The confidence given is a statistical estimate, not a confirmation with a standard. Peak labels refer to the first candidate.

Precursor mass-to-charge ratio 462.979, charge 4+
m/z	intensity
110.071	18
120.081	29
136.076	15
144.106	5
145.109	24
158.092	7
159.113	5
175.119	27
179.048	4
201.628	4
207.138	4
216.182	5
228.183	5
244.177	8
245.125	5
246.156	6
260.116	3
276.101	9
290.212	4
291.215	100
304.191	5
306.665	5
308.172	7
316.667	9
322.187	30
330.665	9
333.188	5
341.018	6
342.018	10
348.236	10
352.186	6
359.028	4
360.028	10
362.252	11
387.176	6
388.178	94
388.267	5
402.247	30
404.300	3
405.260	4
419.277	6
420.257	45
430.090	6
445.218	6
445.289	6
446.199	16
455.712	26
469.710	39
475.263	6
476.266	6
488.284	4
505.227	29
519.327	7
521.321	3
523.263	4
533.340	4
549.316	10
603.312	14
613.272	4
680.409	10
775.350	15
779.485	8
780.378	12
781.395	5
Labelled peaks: y1 +K(+144.10) = 291.22; y2 +E = 420.26; y3 +V = 519.33; b1 +(+144.10)-Y = 308.17; b3 +QS = 523.26; b4^2+ +H = 330.67; b5 +D = 775.35; b5^2+ = 388.18; b6^2+ +Y = 469.71; b7^2+ +A = 505.23; y2-H2O = 402.25; y2-H2O^2+ = 201.63; b9-H2O^2+ = 613.27; imm(H) = 110.07; imm(F) = 120.08; imm(Y) = 136.08; tag ion = 145.11
Sequences that fit: {"(+144.10)-YQSHDYAFSSVEK(+144.10)": "99%"}
PTMs: an iTRAQ 4-plex tag on the N-terminus and an iTRAQ 4-plex tag on K13; Molecular formula: C78[13C]6H121N19[15N]2O26; Share of listed intensity explained: 56%; Bonds covered: 9 of 12; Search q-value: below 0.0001; Neutral mass: 1847.887 Da

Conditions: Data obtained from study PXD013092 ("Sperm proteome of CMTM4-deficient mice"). Sample source (organism): Mus musculus. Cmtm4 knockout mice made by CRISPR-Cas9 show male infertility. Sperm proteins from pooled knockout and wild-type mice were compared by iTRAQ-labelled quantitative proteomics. Sample details: material: sperm; itraq mix: Cmtm4 knockout and wild type. Protease used: trypsin. Spectrometer: Q Exactive.